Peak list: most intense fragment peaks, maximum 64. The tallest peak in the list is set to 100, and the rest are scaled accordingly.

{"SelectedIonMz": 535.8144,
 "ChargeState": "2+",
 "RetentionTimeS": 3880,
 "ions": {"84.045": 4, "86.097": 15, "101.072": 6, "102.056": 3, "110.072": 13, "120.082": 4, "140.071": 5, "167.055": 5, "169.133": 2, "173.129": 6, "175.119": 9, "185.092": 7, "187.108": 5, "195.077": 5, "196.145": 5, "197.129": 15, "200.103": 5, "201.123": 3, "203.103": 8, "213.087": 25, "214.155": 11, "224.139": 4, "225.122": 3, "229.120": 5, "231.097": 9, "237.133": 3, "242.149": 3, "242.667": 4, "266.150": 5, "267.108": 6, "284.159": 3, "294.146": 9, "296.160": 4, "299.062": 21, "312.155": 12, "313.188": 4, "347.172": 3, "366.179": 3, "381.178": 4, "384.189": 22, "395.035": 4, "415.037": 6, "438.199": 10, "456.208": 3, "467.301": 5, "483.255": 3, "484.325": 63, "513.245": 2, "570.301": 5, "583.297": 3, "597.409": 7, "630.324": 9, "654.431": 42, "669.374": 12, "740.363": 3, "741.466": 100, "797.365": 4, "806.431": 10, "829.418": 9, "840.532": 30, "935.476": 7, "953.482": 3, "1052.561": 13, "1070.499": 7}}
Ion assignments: E-H2O immonium = 84.045 | L/I immonium = 86.097 | a1 = 102.056 | internal PV-CO = 169.133 | internal TV-CO = 173.129 | y1 = 175.119 | internal VS = 187.108 | internal PV = 197.129 | internal TV = 201.123 | a2 = 203.103 | b2-H2O = 213.087 | b2 = 231.097 | b3-H2O = 312.155 | b5-H2O = 456.208 | y4-NH3 = 467.301 | y4 = 484.325 | y5 = 597.409 | y6 = 654.431 | y7 = 741.466 | y8 = 840.532
Plausible peptides:
  ETVSGLPVIR | 99%
Matched intensity: 57%
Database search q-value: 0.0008
Organism: Homo sapiens
Measured neutral mass: 1069.614 Da
Residues the ladder does not order: E1-T2, P7-I9
Further peaks fit a co-eluting peptide: QLAQFVHEV [z=2] - b2 = 242.149 | b3 = 313.188 | y3 = 384.189 | y4 = 483.255 | y5 = 630.324 | y7 = 829.418 | b8 = 953.482

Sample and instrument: Organism of origin: Homo sapiens. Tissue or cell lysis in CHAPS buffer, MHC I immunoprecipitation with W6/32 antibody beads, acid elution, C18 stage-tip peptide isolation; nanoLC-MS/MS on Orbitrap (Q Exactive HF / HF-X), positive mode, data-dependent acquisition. Sample conditions: extract: MHC class I immunoprecipitated peptides. These peptides were analyzed without prior protease digestion.